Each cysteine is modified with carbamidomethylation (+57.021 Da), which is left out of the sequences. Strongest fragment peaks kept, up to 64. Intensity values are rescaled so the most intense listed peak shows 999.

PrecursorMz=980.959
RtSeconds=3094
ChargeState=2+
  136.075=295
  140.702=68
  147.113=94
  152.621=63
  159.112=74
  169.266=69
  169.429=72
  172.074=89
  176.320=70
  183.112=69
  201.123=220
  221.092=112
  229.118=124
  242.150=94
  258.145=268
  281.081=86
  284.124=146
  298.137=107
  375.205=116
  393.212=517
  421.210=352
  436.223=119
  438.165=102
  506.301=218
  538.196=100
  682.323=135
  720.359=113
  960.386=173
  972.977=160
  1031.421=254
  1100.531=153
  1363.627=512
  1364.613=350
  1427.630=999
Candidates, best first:
  SLGYLPGEIAFM[Oxidation]DDMTGK, 85%
  SLGYLPGEIAFMDDM[Oxidation]TGK, 5%
Same sequence; the site is what is uncertain.
Monoisotopic mass: 1959.8958 Da
Matched intensity: 64%
Bonds covered: 8 of 17
Stretches of unproven order: S1-L2, P6-I9, F11-D14, M15-G17
Peak identities (best match):
immonium Y: 136.075
y1: 147.113
b2-H2O: 183.112
b2: 201.123
GY internal: 221.092
b3: 258.145
PGE internal: 284.124
a4: 393.212
b4: 421.210
y4: 436.223
y8: 960.386
y9: 1031.421
y13-CH4SO: 1363.627
y13: 1427.630

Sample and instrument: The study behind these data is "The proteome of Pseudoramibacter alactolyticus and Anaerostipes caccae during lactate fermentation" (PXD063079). Species listed for the study: Anaerostipes caccae and Pseudoramibacter alactolyticus. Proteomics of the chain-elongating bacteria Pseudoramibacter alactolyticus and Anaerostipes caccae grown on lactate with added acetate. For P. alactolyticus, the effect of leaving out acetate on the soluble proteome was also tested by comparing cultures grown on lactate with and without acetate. Sample conditions: material: cells; time: mid-exponential phase. Digestion was done with trypsin. The measurements used Q Exactive as the mass spectrometer and HCD for fragmentation.